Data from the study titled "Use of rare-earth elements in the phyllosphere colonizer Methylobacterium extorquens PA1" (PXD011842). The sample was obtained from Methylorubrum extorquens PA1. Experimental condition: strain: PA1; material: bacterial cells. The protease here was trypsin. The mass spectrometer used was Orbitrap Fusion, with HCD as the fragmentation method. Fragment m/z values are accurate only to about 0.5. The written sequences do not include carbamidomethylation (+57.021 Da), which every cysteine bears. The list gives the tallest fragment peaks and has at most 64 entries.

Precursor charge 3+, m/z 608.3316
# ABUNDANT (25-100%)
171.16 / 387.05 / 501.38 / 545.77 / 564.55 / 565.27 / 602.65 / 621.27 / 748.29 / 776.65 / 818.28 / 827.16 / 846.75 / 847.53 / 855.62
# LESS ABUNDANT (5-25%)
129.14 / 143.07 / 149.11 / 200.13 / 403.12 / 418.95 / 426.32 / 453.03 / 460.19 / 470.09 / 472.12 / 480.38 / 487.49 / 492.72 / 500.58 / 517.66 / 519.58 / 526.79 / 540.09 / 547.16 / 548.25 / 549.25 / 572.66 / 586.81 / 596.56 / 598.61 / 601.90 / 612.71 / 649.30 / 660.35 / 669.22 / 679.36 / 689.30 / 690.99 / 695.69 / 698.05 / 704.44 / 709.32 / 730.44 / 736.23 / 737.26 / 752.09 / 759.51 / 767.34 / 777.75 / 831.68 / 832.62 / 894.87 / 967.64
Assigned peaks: 526.79 is y9^2+; 704.44 is y13^2+; 748.29 is y14^2+ +S; 776.65 is y15^2+ +G; 827.16 is y16^2+ +T; 855.62 is y17^2+ +G; 171.16 is b2 +IG; 621.27 is b13^2+; 129.14 is y1-H2O; 143.07 is a2; 565.27 is b12^2+ or y5-NH3; 669.22 is y12^2+ or b14-H2O^2+; 602.65 is precursor-H2O^3+
Peptide matches:
1. IGTGSANGLNDKLNAHLK	firm
Mods: none | Elemental formula: C77H131N25O26 | Calculated mass: 1821.9697 Da | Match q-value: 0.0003